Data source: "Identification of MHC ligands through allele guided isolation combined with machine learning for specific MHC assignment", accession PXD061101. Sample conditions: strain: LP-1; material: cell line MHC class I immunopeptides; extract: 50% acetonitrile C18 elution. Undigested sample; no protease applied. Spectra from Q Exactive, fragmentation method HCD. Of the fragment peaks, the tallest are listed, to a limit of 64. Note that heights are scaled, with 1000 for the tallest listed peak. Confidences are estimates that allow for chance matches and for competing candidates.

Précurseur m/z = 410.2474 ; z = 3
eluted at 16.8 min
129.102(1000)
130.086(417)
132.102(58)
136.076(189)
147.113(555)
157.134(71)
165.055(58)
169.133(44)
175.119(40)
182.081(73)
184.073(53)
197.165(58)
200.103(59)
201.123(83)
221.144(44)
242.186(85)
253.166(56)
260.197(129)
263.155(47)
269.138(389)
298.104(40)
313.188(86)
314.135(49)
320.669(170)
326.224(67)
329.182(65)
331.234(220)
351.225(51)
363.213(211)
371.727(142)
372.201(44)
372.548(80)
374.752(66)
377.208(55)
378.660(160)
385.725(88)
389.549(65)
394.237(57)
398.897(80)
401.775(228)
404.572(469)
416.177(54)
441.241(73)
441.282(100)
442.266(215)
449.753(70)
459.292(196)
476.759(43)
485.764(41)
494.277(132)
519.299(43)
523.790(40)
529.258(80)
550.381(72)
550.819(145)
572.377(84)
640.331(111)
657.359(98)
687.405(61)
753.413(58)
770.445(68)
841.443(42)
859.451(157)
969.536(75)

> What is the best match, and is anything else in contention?
KLKGDDLQAIK, 99%

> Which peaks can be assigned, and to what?
y1-H2O: 129.10
y1: 147.11
prec-NH3^3: 404.57
y1-NH3: 130.09
y3: 331.23
y4-NH3: 442.27
y4: 459.29
b6-NH3^2: 320.67
y8: 859.45
y10^2: 550.82
y9^2: 494.28
y2: 260.20
b6-NH3: 640.33
y4-H2O: 441.28
b6: 657.36
b7^2: 385.73
int. LQA: 313.19
b2: 242.19
y5: 572.38
b9: 969.54
b8-NH3^2: 441.24
b8^2: 449.75
b7: 770.45
b6^2: 329.18
y6: 687.41
int. QA: 200.10
b7-NH3: 753.41
b7-NH3^2: 377.21
int. KGDD: 416.18
b5-NH3^2: 263.16
b9-NH3^2: 476.76
y8-H2O: 841.44
y9-NH3^2: 485.76

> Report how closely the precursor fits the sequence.
Against the calculated m/z of 410.2468, the error is +1.4 ppm.